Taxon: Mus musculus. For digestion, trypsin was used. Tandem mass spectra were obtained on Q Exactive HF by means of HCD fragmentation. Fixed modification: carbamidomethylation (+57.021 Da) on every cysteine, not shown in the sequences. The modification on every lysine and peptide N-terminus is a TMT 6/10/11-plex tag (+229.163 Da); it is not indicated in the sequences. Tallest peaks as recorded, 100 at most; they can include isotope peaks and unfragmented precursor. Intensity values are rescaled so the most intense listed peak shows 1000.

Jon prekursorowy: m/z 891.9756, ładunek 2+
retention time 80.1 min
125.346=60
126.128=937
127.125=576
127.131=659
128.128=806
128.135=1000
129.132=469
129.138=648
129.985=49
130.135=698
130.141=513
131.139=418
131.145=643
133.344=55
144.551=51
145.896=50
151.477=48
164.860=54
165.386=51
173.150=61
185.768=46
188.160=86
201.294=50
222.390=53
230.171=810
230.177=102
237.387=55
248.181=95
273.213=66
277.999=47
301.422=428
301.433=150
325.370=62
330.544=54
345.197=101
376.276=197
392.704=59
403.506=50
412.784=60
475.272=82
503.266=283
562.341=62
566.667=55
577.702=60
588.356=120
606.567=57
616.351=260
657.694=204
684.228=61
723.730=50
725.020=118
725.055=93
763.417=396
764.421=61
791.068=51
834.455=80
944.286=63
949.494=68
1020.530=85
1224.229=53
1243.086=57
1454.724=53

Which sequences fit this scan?
  DGTLFAWSNGEK [confident, 99%]

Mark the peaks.
376.28 = y1, 562.34 = y3, 949.49 = y6, 345.20 = b1, 503.27 = b3, 616.35 = b4, 763.42 = b5, 834.46 = b6, 1020.53 = b7, 475.27 = a3, 588.36 = a4, 230.17 = cleaved tag, 126.13 = reporter ion, 127.13 = reporter ion, 127.13 = reporter ion, 128.13 = reporter ion, 128.14 = reporter ion, 129.13 = reporter ion, 129.14 = reporter ion, 130.14 = reporter ion, 130.14 = reporter ion, 131.14 = reporter ion, 131.15 = reporter ion, 764.42 = b5 13C

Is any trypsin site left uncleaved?
No site was missed.

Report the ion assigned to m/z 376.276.
You are looking at y1 at m/z 376.276, which corresponds to the last residue (K), charge 1+.

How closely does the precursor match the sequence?
A theoretical m/z of 891.9750 puts the error at +0.7 ppm.